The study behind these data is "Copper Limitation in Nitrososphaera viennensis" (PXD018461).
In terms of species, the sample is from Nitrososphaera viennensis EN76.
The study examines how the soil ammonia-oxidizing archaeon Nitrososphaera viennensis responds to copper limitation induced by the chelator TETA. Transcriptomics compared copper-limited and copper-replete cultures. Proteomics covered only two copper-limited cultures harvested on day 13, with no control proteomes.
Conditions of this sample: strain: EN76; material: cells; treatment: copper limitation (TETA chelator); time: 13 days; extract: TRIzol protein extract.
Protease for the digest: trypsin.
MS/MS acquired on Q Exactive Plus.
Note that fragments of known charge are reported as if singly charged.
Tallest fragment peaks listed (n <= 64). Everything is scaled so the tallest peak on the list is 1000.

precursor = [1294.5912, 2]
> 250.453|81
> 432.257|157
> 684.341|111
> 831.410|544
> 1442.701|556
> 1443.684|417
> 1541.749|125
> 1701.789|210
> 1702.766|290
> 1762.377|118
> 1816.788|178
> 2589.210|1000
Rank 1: LSEEEALDC[+57.0215]VFGYMIFHDVSAR (confidence 90%)
Modifications: carbamidomethylation on C9
Chemical formula: C114H170N28O37S2
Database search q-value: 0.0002
Source protein: Putative fumarylacetoacetate hydrolase (NVIE_008040, A0A060HI98)
Matched peaks: 1442.701 -> y12; 831.410 -> y7; 1701.789 -> y14; 1816.788 -> y15; 432.257 -> y4; 1541.749 -> y13; 684.341 -> y6